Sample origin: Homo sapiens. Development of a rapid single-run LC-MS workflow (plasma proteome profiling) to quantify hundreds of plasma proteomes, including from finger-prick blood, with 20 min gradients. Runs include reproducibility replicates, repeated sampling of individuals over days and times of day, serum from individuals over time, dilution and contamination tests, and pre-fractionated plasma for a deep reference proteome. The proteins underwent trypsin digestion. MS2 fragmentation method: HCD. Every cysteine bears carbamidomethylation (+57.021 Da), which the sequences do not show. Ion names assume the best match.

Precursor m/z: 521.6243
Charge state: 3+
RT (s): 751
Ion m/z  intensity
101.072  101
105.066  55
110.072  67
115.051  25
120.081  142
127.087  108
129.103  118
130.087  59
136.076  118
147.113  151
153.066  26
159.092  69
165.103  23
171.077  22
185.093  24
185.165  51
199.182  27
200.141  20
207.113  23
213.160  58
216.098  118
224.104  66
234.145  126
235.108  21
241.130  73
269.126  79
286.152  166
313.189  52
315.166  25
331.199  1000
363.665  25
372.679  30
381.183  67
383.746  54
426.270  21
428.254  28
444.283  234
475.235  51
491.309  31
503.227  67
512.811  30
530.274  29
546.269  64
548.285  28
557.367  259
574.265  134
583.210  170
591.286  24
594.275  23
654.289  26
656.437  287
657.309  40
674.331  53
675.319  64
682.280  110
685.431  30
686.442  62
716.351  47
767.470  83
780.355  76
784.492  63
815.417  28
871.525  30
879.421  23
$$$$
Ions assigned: 101.072 -> imm(Q), 129.103 -> y1-H2O, 130.087 -> y1-NH3, 136.076 -> imm(Y), 147.113 -> y1, 185.093 -> int PS, 185.165 -> int VL-CO, 207.113 -> int YA-CO, 213.160 -> int VL, 216.098 -> int SQ, 234.145 -> y2, 235.108 -> int YA, 269.126 -> b3-NH3, 286.152 -> b3, 313.189 -> y3-H2O, 315.166 -> int SQV, 331.199 -> y3, 381.183 -> b8-H2O++, 383.746 -> y7-H2O++, 426.270 -> y4-H2O, 428.254 -> int SQVL, 444.283 -> y4, 503.227 -> b5-NH3, 557.367 -> y5, 574.265 -> b6-NH3, 591.286 -> b6, 656.437 -> y6, 674.331 -> b7-H2O, 767.470 -> y7-NH3, 784.492 -> y7, 871.525 -> y8
Sequence: (carb)-GGKYAATSQVLLPSK
Assignment confidence: 0.95
PTMs: carbamylation on the N-terminus | Molecular formula: C69H115N19O22 | Precursor error: +3.0 ppm | Explained intensity: 68% | Cleavages seen: 10 of 14